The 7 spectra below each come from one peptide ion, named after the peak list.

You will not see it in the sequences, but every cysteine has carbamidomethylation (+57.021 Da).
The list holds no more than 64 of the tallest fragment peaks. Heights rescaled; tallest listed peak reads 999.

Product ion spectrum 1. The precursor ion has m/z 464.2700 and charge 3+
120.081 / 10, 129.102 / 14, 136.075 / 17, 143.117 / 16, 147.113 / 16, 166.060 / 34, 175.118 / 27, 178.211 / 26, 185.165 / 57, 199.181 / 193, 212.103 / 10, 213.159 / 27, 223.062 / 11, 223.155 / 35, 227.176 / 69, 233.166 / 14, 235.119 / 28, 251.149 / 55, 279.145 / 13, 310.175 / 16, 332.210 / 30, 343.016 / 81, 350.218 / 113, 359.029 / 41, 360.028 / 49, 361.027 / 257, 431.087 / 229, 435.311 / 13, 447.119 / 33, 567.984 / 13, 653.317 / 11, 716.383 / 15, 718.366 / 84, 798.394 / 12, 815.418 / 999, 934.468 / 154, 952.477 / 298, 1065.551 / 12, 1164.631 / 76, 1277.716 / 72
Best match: IIVIHPGSHYVR
Assignment confidence: confident, 99%
Alternative assignments: none found
Modified residues: none; Matched intensity: 71%; Source protein: Actin-related protein 8 (LOC113494418, A0A7E5VJS1); Protein positions: 21-32
Fragment annotation: 815.418 -> y7, 952.477 -> y8, 199.181 -> a2, 934.468 -> y8-H2O, 350.218 -> int(VIH), 718.366 -> y6, 1164.631 -> y10, 1277.716 -> y11, 227.176 -> b2, 185.165 -> int(IV-CO), 251.149 -> int(IH), 223.155 -> int(IH-CO), 235.119 -> int(HP), 175.118 -> y1, 213.159 -> int(IV), 136.075 -> immonium Y, 279.145 -> y4-NH3++, 798.394 -> y7-NH3

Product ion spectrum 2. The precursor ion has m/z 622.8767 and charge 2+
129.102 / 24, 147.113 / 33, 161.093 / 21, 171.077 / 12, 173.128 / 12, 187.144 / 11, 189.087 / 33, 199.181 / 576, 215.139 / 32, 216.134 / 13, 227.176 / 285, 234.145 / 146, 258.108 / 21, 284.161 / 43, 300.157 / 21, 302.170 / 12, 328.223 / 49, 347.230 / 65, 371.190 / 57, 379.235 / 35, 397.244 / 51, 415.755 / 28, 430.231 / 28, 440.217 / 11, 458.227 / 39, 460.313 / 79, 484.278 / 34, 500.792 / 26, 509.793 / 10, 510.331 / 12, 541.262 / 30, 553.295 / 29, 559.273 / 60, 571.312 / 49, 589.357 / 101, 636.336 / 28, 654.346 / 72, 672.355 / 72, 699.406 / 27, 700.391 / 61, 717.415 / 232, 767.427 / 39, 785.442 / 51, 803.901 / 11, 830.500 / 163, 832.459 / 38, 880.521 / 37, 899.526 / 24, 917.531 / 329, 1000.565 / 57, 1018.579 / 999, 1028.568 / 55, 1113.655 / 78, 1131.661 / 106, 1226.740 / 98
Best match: LLTSIQELISK
Assignment confidence: confident, 99%
Alternative assignments: none found
Modified residues: none; Matched intensity: 87%; Source protein: Elongator complex protein 4 (LOC113508263, A0A7E5X1H9); Protein positions: 179-189
Fragment annotation: 1018.579 -> y9, 199.181 -> a2, 917.531 -> y8, 227.176 -> b2, 717.415 -> y6, 830.500 -> y7, 234.145 -> y2, 1131.661 -> y10, 589.357 -> y5, 460.313 -> y4, 1113.655 -> y10-H2O, 347.230 -> y3, 700.391 -> y6-NH3, 371.190 -> int(IQE), 1000.565 -> y9-H2O, 785.442 -> b7, 397.244 -> b4-H2O, 328.223 -> b3, 284.161 -> int(LTS-H2O), 767.427 -> b7-H2O, 458.227 -> int(SIQE), 880.521 -> b8-H2O, 484.278 -> int(IQEL), 189.087 -> int(TS), 147.113 -> y1, 215.139 -> int(LT), 430.231 -> int(TSIQ), 415.755 -> y7++, 699.406 -> y6-H2O, 500.792 -> y9-H2O++, 129.102 -> y1-H2O, 899.526 -> y8-H2O, 258.108 -> int(QE), 161.093 -> int(TS-CO), 216.134 -> y2-H2O, 510.331 -> b5-H2O, 302.170 -> int(LTS), 171.077 -> int(TS-H2O), 187.144 -> int(LT-CO), 509.793 -> y9++

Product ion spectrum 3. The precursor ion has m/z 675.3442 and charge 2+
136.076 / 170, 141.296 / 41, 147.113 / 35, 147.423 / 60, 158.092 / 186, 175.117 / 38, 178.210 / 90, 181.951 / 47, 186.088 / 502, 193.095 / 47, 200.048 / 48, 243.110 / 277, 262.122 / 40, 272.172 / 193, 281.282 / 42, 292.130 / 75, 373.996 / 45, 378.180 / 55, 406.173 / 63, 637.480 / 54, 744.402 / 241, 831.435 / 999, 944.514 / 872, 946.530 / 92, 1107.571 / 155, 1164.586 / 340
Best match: NAGYLSSNASLPR
Assignment confidence: confident, 99%
Alternative assignments: none found
Modified residues: none; Matched intensity: 87%
Fragment annotation: 831.435 -> y8, 944.514 -> y9, 186.088 -> b2, 1164.586 -> y11, 243.110 -> b3, 744.402 -> y7, 272.172 -> y2, 158.092 -> a2, 136.076 -> immonium Y, 1107.571 -> y10, 292.130 -> int(AGY), 406.173 -> b4, 378.180 -> a4, 175.117 -> y1

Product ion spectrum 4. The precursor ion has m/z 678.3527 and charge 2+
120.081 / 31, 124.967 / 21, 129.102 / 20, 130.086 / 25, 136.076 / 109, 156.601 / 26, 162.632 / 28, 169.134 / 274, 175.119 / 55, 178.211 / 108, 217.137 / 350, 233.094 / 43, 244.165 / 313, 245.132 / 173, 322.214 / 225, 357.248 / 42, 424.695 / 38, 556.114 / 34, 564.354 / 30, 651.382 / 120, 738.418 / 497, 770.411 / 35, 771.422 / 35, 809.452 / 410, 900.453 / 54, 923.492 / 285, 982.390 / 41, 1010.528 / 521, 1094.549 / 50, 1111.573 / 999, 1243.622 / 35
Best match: LMTSNASSYIIR
Assignment confidence: confident, 99%
Alternative assignments: none found
Modified residues: none; Matched intensity: 72%; Source protein: tRNA-uridine aminocarboxypropyltransferase (LOC113503481, A0A7E5WKG6); Protein positions: 154-165
Fragment annotation: 1111.573 -> y10, 1010.528 -> y9, 738.418 -> y6, 809.452 -> y7, 217.137 -> a2, 923.492 -> y8, 245.132 -> b2, 651.382 -> y5, 136.076 -> immonium Y, 175.119 -> y1, 1094.549 -> y10-NH3, 233.094 -> int(MT), 564.354 -> y4

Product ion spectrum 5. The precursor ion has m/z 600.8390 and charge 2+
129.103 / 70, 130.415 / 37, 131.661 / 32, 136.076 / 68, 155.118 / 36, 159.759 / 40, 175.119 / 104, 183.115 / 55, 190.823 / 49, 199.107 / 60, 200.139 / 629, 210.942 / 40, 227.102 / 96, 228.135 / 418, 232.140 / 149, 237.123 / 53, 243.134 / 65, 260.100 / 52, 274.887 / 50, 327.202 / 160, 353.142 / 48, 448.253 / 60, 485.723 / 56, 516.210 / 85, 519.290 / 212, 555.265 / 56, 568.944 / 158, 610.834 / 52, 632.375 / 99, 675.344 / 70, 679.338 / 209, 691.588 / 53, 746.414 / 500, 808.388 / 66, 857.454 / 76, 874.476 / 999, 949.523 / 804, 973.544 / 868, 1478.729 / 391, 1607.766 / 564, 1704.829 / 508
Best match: NLVQNIATTAR
Assignment confidence: confident, 99%
Alternative assignments: none found
Modified residues: none; Matched intensity: 50%; Source protein: BOS complex subunit NCLN (LOC113502579, A0A7E5WIN3); Protein positions: 394-404
Fragment annotation: 874.476 -> y8, 973.544 -> y9, 200.139 -> a2, 746.414 -> y7, 228.135 -> b2, 519.290 -> y5, 327.202 -> b3, 175.119 -> y1, 632.375 -> y6, 857.454 -> y8-NH3, 448.253 -> y4

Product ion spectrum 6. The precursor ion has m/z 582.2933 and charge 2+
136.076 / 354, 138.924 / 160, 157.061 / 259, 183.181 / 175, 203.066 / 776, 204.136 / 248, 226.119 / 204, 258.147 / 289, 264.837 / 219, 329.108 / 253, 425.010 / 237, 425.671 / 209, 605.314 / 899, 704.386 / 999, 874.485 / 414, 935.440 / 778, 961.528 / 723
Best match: SDSGLVIDTEK
Assignment confidence: probable, 90%
Alternative assignments: none found
Modified residues: none; Matched intensity: 60%; Source protein: PHD and RING finger domain-containing protein 1-like (LOC113500189, A0A7E5W7U6); Protein positions: 752-762
Fragment annotation: 704.386 -> y6, 605.314 -> y5, 203.066 -> b2, 961.528 -> y9, 874.485 -> y8, 258.147 -> y2-H2O, 329.108 -> b4-H2O

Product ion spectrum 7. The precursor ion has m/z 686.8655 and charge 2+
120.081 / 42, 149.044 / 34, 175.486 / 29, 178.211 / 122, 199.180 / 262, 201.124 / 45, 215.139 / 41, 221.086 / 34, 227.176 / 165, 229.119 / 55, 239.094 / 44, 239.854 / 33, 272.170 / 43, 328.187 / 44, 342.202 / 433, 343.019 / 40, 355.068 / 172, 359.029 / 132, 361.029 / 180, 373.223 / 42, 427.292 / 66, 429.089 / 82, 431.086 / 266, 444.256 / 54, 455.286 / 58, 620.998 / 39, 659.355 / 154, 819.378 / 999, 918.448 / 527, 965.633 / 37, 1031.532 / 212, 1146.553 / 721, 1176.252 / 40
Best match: LLDLVCSQAPTR
Assignment confidence: confident, 99%
Alternative assignments: none found
Modified residues: only the fixed ones; Matched intensity: 73%
Fragment annotation: 819.378 -> y7, 1146.553 -> y10, 918.448 -> y8, 342.202 -> b3, 199.180 -> a2, 1031.532 -> y9, 227.176 -> b2, 659.355 -> y6, 427.292 -> a4, 455.286 -> b4, 229.119 -> int(LD), 444.256 -> y4, 201.124 -> int(LD-CO), 328.187 -> int(DLV), 373.223 -> y3

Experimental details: Organisms in this study: Spodoptera frugiperda and Trichoplusia ni. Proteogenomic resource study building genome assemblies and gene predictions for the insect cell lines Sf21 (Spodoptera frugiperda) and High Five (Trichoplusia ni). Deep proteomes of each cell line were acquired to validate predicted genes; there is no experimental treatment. The sample was digested using trypsin. Processing: isotope clusters collapsed and converted to charge 1; other peaks left as measured.